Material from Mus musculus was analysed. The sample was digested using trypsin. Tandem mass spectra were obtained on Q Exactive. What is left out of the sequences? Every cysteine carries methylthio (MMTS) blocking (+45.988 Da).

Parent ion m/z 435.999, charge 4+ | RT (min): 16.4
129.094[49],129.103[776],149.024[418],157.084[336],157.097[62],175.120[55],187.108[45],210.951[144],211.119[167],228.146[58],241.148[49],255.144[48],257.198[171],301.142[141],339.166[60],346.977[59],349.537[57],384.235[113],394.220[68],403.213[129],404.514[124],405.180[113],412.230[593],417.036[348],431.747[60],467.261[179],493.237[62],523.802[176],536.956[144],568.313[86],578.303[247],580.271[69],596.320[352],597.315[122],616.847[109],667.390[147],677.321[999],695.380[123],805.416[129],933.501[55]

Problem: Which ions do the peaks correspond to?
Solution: y1 = 175.120 | y5 = 493.237 | y6 = 580.271 | y7 = 677.321 | y7^2 = 339.166 | y8 = 805.416 | y8^2 = 403.213 | y9 = 933.501 | y9^2 = 467.261 | y10^2 = 523.802 | y10^3 = 349.537 | y12^2 = 616.847 | b2 = 228.146 | b4 = 412.230 | b5^2 = 255.144 | b6 = 596.320 | b7 = 695.380 | b2-NH3 = 211.119 | b4-H2O = 394.220 | b6-H2O = 578.303 | a4 = 384.235 | a7 = 667.390 | parent-NH3^4 = 431.747 | int(SV) = 187.108 | int(KK) = 257.198

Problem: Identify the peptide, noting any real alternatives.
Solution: ARPSPSVIKKPSGSSSR (prob. 99%)

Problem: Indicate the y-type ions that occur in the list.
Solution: y1, y5, y6, y7, y8, y9, y10 and y12.

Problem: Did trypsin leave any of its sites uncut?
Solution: Missed cleavages: 1; C-terminal to K9.